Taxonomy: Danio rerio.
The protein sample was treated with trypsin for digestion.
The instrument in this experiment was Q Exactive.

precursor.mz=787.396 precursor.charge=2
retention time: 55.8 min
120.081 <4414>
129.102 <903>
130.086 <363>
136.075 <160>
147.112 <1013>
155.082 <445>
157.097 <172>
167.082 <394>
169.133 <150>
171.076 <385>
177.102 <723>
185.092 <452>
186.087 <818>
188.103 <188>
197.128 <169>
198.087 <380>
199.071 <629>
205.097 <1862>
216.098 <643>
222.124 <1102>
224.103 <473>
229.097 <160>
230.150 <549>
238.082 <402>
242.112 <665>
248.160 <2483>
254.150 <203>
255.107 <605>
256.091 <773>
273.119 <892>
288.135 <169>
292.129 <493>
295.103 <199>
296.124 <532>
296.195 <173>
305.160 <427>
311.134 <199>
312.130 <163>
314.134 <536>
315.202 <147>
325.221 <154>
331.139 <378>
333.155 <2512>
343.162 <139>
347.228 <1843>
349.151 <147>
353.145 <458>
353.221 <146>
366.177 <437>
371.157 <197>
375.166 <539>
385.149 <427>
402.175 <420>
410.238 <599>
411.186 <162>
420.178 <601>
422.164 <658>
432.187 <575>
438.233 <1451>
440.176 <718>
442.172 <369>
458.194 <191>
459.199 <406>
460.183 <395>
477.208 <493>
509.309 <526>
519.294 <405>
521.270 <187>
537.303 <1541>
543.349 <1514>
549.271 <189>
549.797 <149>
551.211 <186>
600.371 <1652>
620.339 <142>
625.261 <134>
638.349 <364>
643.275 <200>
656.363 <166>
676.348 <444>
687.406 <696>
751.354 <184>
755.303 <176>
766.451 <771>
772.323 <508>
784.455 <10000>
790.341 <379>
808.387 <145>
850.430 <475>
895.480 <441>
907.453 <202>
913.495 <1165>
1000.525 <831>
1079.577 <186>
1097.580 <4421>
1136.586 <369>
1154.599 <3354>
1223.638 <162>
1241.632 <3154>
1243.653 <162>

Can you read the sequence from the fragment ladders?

The precursor m/z of 787.396 at charge 2+ translates to a neutral mass of 1572.777 Da.

y series | from C-terminus | start H2O + H+ (19.018):
y1 147.112: +128.094 = K
y2 248.160: +101.048 = T
y3 347.228: +99.068 = V
y5 543.349: +196.121 = a gap (could be P + V, in either order)
y6 600.371: +57.022 = G
y7 687.406: +87.035 = S
y8 784.455: +97.049 = P
y9 913.495: +129.040 = E
y10 1000.525: +87.030 = S
y11 1097.580: +97.055 = P
y12 1154.599: +57.019 = G
y13 1241.632: +87.033 = S
End of the y ladder to MH+: 332.15 = an unassigned stretch

b series from the N-terminal end, starting value H+ (1.007):
b2 205.097: +204.090 = a gap (could be F + G, in either order)
b3 333.155: +128.058 = Q
b5 477.208: +144.053 = a gap (could be G + S, in either order)
b? 790.341: +313.133 = an unassigned stretch

The steps fix [204.090 Da]QSGPSEPSG[196.121 Da]VTK, where a mass stands for residues that they leave open.

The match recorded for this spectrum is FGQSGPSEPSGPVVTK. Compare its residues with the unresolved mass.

204.090: FG, 204.090 by calculation
196.121: PV, 196.121 by calculation
The whole peptide comes to 1572.778 Da, against 1572.777 measured.

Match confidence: near certain, 99%
Fragment assignments: y1 = 147.11, y2 = 248.16, y3 = 347.23, y5 = 543.35, y6 = 600.37, y7 = 687.41, y8 = 784.46, y9 = 913.50, y10 = 1000.53, y11 = 1097.58, y12 = 1154.60, y13 = 1241.63, b2 = 205.10, b3 = 333.16, b5 = 477.21, b8 = 790.34, y1-H2O = 129.10, y1-NH3 = 130.09, y2-H2O = 230.15, y8-H2O = 766.45, y9-H2O = 895.48, y11-H2O = 1079.58, y12-H2O = 1136.59, y14-H2O(2+) = 676.35, b4-H2O = 402.18, b5-H2O = 459.20, b5-NH3 = 460.18, b8-H2O = 772.32, a2 = 177.10, a3 = 305.16, internal GP = 155.08, internal PS-CO = 157.10, internal PS-H2O = 167.08, internal PV-CO = 169.13, internal PS = 185.09, internal GQ = 186.09, internal QS-CO = 188.10, internal PV = 197.13, internal QS-H2O = 198.09, internal QS = 216.10, internal SGP-H2O = 224.10, internal SGP = 242.11, internal GPV = 254.15, internal GQS-H2O = 255.11, internal GQS = 273.12, internal PSE-H2O = 296.12, internal PVV = 296.20, internal PSE = 314.13, internal GPVV = 353.22, internal GPSE = 371.16, internal PSEP = 411.19, internal PSGPV = 438.23, internal PSGPVV = 537.30, imm F = 120.08